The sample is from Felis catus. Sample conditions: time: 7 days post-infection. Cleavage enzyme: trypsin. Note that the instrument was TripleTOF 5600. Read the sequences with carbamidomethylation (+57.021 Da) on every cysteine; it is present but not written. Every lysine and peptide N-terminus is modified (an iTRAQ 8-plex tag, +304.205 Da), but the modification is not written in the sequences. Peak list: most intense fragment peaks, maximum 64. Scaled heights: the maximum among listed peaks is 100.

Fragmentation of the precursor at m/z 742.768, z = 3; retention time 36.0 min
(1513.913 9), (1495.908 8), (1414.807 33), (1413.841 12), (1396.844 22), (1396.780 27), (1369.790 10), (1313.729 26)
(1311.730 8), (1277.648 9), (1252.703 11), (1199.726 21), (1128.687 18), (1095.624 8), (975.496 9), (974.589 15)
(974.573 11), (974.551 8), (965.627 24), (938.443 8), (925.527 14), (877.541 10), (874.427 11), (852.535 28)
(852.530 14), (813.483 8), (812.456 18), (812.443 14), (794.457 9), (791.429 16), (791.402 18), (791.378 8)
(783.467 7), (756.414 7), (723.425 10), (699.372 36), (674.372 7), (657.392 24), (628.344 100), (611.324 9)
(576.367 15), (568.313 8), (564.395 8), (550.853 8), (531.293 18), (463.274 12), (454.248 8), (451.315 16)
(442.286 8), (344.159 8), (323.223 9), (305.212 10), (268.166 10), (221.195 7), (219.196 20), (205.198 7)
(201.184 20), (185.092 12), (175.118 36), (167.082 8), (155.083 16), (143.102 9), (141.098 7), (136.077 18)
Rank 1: HEQILVLDPPTDLK 99%
Molecular formula: C87[13C]14H168N24[15N]2O29
Theoretical neutral mass: 2225.2881 Da
Explained intensity: 19%
Bonds covered: 7 of 13
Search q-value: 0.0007
Taxon: Felis catus
Neutral mass: 2225.282 Da
Order not fixed by the main ion series: H1-Q3, V6-D8, P10-D12
Peak labels: 451.315 y1; 564.395 y2; 877.541 y5; 974.589 y6; 699.372 b3; 812.456 b4; 925.527 b5; 463.274 b5++; 1252.703 b8; 1396.844 y10-H2O; 794.457 b4-H2O; 305.212 whole tag